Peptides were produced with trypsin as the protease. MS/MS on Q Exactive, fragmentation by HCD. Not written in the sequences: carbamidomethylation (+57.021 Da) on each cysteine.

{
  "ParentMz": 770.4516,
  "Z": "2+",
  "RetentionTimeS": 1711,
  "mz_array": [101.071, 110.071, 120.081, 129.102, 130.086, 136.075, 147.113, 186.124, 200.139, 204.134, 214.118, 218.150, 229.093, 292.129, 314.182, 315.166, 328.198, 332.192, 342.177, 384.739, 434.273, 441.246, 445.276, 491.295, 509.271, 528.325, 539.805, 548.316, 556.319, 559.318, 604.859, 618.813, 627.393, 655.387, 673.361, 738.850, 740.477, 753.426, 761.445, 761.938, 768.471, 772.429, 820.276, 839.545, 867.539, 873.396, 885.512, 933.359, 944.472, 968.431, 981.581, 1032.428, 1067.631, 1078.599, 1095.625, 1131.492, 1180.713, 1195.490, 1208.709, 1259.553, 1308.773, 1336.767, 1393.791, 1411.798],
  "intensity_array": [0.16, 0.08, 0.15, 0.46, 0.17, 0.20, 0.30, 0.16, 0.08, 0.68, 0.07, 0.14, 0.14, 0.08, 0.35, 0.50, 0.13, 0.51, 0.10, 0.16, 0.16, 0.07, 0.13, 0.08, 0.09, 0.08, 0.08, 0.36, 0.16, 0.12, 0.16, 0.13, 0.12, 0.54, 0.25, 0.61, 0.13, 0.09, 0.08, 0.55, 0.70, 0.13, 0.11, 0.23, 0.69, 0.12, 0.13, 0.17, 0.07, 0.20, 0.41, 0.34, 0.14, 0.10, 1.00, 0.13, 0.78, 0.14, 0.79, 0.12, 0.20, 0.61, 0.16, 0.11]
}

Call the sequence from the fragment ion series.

Since the precursor at m/z 770.4516 has charge 2+, its neutral mass is 1538.889 Da.

y ladder, starting at 19.018 for water plus a proton, read from the C-terminus:
y1 147.113: +128.095 = K
y2 204.134: +57.021 = G
y3 332.192: +128.058 = Q
y4 445.276: +113.084 = L/I
y5 559.318: +114.042 = N
y6 673.361: +114.043 = N
y7 772.429: +99.068 = V
y8 885.512: +113.083 = L/I
Delta (MH+ - last y): 654.38 = a gap (residues unknown)

The b series goes from the N-terminus, and its starting value is a proton (1.007):
b ion 556.319: +555.312 = a gap (residues unknown)
b ion 655.387: +99.068 = V
b ion 768.471: +113.084 = L/I
b ion 867.539: +99.068 = V
b ion 981.581: +114.042 = N
b ion 1095.625: +114.044 = N
b ion 1208.709: +113.084 = L/I
b ion 1336.767: +128.058 = Q
b ion 1393.791: +57.024 = G
Last b ion to whole peptide (MH+, less water): 128.09 = K

Result: <gap 555.312>VLVNNLQGK, incomplete where a mass is shown. Read L as L or I.

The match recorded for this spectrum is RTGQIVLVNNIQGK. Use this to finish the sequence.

555.312: RTGQI, 555.313 by calculation
The peptide's calculated mass is 1538.889 Da.

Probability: 99%
Explained peaks:
147.11	y1
204.13	y2
332.19	y3
445.28	y4
559.32	y5
673.36	y6
772.43	y7
885.51	y8
556.32	b5
655.39	b6
768.47	b7
384.74	b7(2+)
867.54	b8
434.27	b8(2+)
981.58	b9
491.30	b9(2+)
1095.63	b10
548.32	b10(2+)
1208.71	b11
604.86	b11(2+)
1336.77	b12
1393.79	b13
129.10	y1-H2O
130.09	y1-NH3
186.12	y2-H2O
314.18	y3-H2O
315.17	y3-NH3
1078.60	b10-NH3
539.81	b10-NH3(2+)
528.33	a5
627.39	a6
740.48	a7
839.55	a8
1067.63	a10
1180.71	a11
1308.77	a12
761.45	parent-H2O(2+)
761.94	parent-NH3(2+)
214.12	int(VN)
229.09	int(NN)
342.18	int(NNI)
441.25	int(LVNN)
101.07	imm. Q